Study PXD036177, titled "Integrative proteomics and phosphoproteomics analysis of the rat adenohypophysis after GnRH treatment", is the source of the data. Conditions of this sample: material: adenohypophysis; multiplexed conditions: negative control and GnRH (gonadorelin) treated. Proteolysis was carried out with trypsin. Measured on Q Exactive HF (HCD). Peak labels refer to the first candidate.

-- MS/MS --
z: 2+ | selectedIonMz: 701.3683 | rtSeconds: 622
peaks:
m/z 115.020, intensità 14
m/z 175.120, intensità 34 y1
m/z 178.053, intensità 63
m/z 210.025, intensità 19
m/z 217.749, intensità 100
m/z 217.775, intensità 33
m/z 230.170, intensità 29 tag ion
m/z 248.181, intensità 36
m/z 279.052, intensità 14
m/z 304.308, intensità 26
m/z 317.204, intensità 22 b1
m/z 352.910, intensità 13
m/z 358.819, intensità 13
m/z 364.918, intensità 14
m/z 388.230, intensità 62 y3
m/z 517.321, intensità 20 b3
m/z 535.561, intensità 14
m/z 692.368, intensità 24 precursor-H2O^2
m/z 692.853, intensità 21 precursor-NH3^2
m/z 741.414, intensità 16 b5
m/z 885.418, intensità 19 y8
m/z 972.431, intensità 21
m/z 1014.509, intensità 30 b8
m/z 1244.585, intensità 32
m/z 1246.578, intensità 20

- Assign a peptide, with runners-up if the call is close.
  * [TMT6plex]-SLSHSASDVNR (prob. 99%)

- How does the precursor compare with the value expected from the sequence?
  Taking 701.3678 as the calculated m/z, the error equals +0.7 ppm.

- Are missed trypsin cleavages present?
  Missed cleavages: none.

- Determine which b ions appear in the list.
  b1, b3, b5 and b8.